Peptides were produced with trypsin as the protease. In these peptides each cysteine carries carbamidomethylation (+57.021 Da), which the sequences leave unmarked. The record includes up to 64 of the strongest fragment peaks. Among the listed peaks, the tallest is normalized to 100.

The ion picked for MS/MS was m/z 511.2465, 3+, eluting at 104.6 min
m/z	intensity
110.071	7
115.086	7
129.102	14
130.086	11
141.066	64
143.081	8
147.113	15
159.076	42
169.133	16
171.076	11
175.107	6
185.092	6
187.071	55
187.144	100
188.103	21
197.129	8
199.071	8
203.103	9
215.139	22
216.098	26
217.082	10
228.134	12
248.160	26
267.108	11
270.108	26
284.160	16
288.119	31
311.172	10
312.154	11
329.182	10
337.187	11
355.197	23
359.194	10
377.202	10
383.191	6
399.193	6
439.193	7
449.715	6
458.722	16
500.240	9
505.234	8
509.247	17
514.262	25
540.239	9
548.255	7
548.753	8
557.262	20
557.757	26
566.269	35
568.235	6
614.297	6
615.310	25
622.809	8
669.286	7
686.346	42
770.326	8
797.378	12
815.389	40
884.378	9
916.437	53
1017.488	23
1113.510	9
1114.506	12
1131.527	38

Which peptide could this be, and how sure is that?
- ADTINTTEATHETK | near certain, 99%

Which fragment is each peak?
110.071	imm. H
129.102	y(1)-H2O
130.086	y(1)-NH3
147.113	y(1)
159.076	a(2)
175.107	TT-CO internal
185.092	TT-H2O internal
187.071	b(2)
187.144	TI-CO internal
188.103	NT-CO internal
197.129	TI-H2O internal
199.071	DT-H2O internal
203.103	TT internal
215.139	TI internal
216.098	NT internal
217.082	DT internal
228.134	IN internal
248.160	y(2)
267.108	HE internal
270.108	b(3)-H2O
288.119	b(3)
311.172	TIN-H2O internal
329.182	TIN internal
359.194	y(3)-H2O
377.202	y(3)
383.191	b(4)-H2O
399.193	y(7)-H2O 2+
439.193	EATH internal
449.715	y(8)-H2O 2+
458.722	y(8) 2+
500.240	y(9)-H2O 2+
509.247	y(9) 2+
514.262	y(4)
557.262	y(10)-H2O 2+
557.757	y(10)-NH3 2+
566.269	y(10) 2+
614.297	y(11)-NH3 2+
615.310	y(5)
622.809	y(11) 2+
686.346	y(6)
797.378	y(7)-H2O
815.389	y(7)
916.437	y(8)
1017.488	y(9)
1113.510	y(10)-H2O
1114.506	y(10)-NH3
1131.527	y(10)

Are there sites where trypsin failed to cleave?
There are none.

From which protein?
CagZeta protein (cagZeta, E0WJ53, Helicobacter pylori), residues 2 to 15; the same sequence is also encoded elsewhere (other genes: 7).